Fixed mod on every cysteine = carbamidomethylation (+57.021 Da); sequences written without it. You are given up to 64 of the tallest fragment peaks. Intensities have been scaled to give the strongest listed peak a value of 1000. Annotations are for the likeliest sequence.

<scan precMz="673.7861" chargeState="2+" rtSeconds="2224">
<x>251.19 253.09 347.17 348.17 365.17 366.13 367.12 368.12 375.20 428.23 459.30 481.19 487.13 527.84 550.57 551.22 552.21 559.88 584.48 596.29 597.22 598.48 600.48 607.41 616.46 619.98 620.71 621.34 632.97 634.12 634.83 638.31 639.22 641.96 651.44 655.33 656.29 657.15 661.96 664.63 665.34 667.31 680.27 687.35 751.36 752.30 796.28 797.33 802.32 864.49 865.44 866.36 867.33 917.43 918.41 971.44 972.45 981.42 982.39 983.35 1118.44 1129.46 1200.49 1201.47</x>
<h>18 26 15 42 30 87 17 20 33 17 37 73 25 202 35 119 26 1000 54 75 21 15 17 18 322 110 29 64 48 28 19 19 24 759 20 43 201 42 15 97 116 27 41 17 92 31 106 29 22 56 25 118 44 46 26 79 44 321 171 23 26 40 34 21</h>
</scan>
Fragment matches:
m/z 365.17: y(3) +M(ox)AK
m/z 551.22: y(4) +W
m/z 680.27: y(5) +E
m/z 751.36: y(6) +A
m/z 866.36: y(7) +D
m/z 981.42: y(8) +D
m/z 1118.44: y(9) +H
m/z 559.88: y(9) 2+
m/z 616.46: y(10) 2+ +L
m/z 366.13: b(3) +DLH
m/z 481.19: b(4) +D
m/z 596.29: b(5) +D
m/z 667.31: b(6) +A
m/z 796.28: b(7) +E
m/z 982.39: b(8) +W
m/z 1129.46: b(9) +M(ox)
m/z 1200.49: b(10) +A
m/z 347.17: y(3)-H2O
m/z 639.22: a(6)
m/z 664.63: prec-H2O 2+
m/z 367.12: b(3) M+1
m/z 552.21: y(4) M+1
m/z 597.22: b(5) M+1
m/z 752.30: y(6) M+1
m/z 797.33: b(7) M+1
m/z 867.33: y(7) M+1
m/z 983.35: b(8) M+1
m/z 1201.47: b(10) M+1
Ranked matches:
1) DLHDDAEWM(ox)AK (0.99)
Molecular formula: C57H83N15O21S
Monoisotopic mass: 1345.5609 Da
Precursor mass error: -2.4 ppm
Matched intensity: 56%
Bonds covered: 10 of 10
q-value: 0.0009
Measured neutral mass: 1345.558 Da
Residues whose order the peaks leave open: none

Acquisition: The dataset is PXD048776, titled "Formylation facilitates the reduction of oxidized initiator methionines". Organism of origin: Escherichia coli. Peptides were generated by digestion with trypsin. Precursor fragmentation: CID. Fragments were measured at unit resolution, so match them within 0.5 m/z.